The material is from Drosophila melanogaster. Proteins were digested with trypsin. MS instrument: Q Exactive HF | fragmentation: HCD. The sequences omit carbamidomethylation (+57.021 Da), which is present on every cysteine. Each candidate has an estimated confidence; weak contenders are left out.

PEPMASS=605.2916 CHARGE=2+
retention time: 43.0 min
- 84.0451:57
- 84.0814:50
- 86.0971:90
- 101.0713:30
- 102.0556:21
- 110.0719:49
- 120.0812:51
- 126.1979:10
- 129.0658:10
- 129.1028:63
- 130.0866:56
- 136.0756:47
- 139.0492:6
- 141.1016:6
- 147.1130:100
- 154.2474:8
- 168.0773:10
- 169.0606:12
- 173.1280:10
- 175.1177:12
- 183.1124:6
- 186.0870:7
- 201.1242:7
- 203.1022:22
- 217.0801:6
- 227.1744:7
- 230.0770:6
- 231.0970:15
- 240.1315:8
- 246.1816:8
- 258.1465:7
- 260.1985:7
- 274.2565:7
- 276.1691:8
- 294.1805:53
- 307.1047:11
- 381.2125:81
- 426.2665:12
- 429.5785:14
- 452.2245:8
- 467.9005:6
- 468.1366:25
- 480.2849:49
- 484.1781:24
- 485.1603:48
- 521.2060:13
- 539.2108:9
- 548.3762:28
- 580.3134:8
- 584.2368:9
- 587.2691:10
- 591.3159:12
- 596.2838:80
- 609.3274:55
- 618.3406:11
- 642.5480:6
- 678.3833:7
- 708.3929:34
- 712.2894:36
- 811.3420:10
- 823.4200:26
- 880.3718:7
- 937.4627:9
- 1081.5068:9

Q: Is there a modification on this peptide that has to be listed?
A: Negative.

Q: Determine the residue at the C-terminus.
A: Lysine, written K.

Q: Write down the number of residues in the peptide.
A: Its length is 11 residues.

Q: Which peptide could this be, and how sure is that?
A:
#1 QGSNDVEVSFK - 99%

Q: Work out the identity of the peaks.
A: 84.0451 immonium E-H2O; 84.0814 immonium K-NH3; 101.0713 a1+; 102.0556 immonium E; 120.0812 immonium F; 129.1028 y1-H2O+; 130.0866 y1-NH3+; 147.1130 y1+; 168.0773 b2-H2O+; 169.0606 b2-NH3+; 186.0870 b2+; 230.0770 int ND; 276.1691 y2-H2O+; 294.1805 y2+; 381.2125 y3+; 480.2849 y4+; 484.1781 b5-H2O+; 485.1603 b5-NH3+; 584.2368 b6-NH3+; 591.3159 y5-H2O+; 596.2838 p-H2O++; 609.3274 y5+; 708.3929 y6+; 712.2894 b7-H2O+; 823.4200 y7+; 937.4627 y8+; 1081.5068 y10+

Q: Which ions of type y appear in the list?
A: y1, y2, y3, y4, y5, y6, y7, y8 and y10.

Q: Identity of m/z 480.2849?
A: Ion y4+ is the peak at m/z 480.2849: the last 4 residues (VSFK), charge 1+.